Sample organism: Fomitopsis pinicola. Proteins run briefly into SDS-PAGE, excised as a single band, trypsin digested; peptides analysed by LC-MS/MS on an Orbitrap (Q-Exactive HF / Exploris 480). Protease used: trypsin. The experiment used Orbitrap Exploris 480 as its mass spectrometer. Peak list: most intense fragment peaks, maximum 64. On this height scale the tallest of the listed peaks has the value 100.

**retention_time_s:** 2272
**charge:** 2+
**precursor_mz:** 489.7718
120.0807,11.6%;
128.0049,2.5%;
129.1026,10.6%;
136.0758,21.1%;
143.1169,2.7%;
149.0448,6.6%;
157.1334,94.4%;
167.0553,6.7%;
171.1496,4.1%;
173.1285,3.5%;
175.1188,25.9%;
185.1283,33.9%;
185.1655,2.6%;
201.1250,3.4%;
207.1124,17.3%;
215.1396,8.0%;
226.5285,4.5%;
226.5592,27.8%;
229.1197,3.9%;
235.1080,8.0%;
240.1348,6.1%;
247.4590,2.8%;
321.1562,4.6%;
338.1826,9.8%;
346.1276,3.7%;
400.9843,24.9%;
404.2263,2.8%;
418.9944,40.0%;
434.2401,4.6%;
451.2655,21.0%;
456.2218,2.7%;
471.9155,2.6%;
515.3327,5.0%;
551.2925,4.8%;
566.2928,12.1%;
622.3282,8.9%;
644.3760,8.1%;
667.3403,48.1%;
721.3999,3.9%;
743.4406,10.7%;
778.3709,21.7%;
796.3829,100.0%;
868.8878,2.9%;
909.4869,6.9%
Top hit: ASVVAFASAR [90%]
Calculated mass: 977.5294 Da | Mass error: -0.4 ppm | Intensity explained: 10% | Measured neutral mass: 977.529 Da | Order not fixed by the main ion series: A1-V3, A7-A9
Peaks accounted for:
175.12 y1
120.08 immonium F
622.33 y6
240.13 b3-H2O
551.29 y5
721.40 y7
404.23 y4